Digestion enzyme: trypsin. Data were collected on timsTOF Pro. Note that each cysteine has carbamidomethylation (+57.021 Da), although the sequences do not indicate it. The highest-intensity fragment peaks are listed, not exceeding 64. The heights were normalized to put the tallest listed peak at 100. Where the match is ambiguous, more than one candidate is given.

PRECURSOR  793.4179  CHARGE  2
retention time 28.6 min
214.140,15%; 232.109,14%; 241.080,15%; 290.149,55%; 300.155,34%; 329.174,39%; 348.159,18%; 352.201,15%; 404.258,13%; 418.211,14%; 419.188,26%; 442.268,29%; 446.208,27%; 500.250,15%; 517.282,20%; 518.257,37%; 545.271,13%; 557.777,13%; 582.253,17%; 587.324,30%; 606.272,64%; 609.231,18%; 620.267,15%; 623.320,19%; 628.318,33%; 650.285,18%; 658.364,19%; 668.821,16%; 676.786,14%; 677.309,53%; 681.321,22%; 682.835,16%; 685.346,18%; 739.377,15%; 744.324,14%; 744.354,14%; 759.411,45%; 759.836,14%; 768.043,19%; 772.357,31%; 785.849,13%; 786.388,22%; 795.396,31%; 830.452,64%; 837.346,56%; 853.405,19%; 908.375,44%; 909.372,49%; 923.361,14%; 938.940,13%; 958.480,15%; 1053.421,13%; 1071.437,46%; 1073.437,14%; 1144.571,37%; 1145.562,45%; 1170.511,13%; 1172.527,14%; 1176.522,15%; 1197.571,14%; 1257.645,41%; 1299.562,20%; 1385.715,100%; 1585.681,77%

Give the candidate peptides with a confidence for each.
TVQIGEGAATAANVAGR, 99%

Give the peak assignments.
y15 (1385.715), y9 (830.452), y8 (759.411), y14 (1257.645), y13 (1144.571), internal IGE (300.155), b6 (628.318), y6 (587.324), b4 (442.268), y7 (658.364), b7 (685.346), b8-NH3 (739.377)

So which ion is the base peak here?
The peak at m/z 1385.715 belongs to y15, i.e. the last 15 residues (QIGEGAATAANVAGR), charge 1+.

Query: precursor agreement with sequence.
The expected m/z is 793.4183, making the error -0.5 ppm.

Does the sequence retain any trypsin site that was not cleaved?
No site was missed.